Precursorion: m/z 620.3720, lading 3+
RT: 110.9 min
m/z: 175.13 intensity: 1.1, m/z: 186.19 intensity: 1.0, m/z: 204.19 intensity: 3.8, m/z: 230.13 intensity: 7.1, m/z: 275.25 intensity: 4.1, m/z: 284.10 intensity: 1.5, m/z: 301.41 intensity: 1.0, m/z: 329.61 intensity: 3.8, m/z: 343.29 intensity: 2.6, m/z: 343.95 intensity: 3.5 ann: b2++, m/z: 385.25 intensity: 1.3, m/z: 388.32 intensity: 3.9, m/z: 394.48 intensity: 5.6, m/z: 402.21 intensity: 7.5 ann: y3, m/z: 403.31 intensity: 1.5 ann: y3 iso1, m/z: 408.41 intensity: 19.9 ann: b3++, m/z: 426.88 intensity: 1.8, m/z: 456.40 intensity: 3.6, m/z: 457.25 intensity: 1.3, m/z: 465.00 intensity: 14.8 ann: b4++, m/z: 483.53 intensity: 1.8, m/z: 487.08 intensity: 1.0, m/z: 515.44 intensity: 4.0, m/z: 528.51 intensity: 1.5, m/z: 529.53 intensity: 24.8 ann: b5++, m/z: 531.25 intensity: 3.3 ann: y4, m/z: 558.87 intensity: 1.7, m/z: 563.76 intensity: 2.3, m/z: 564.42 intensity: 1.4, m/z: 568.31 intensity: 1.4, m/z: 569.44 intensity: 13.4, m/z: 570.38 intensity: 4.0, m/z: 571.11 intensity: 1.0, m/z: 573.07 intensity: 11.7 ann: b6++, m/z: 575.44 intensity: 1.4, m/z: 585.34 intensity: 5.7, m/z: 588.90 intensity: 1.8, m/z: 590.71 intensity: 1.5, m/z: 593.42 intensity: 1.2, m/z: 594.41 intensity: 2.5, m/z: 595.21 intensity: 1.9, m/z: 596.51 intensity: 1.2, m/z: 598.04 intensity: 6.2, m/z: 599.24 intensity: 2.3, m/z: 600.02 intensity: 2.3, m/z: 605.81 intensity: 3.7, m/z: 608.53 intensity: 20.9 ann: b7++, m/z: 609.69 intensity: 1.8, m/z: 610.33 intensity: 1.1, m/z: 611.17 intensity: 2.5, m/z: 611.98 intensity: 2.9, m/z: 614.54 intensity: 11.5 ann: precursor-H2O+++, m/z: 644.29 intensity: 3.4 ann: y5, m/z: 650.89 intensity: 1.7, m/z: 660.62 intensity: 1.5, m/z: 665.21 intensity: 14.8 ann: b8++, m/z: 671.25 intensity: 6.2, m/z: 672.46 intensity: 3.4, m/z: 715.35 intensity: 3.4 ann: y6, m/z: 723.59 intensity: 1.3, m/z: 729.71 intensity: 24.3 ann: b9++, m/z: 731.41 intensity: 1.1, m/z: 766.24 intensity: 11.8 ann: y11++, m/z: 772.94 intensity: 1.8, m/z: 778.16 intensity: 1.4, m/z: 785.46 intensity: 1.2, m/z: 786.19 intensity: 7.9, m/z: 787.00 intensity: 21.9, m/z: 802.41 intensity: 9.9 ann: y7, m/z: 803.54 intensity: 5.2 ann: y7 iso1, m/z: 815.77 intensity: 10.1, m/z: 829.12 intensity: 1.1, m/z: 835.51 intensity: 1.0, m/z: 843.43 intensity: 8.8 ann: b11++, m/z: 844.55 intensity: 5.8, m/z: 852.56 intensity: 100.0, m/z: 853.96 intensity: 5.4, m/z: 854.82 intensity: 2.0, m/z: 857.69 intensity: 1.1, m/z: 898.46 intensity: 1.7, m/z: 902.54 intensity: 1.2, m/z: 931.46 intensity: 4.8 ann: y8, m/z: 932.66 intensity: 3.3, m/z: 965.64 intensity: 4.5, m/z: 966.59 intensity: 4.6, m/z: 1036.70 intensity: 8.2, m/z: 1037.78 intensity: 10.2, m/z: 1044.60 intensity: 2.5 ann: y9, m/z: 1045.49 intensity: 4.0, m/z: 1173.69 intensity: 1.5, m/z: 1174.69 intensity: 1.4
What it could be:
  (+229.16)-VK(+229.16)ELESAIENIR (99%)
PTMs: a TMT 6/10/11-plex tag on the N-terminus and a TMT 6/10/11-plex tag on K2
Molecular formula: C76[13C]8H145N19[15N]2O25
Share of listed intensity explained: 38%
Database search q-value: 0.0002
Taxon: Paratrimastix pyriformis
Precursor neutral mass: 1858.094 Da

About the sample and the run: Organism: Paratrimastix pyriformis. The sample: material: cells; tmt channels: differential centrifugation subcellular fractions (LOPIT). Digestion protease: trypsin. MS instrument: Orbitrap Fusion | fragmentation: CID. Fragments were measured at unit resolution, so match them within 0.5 m/z.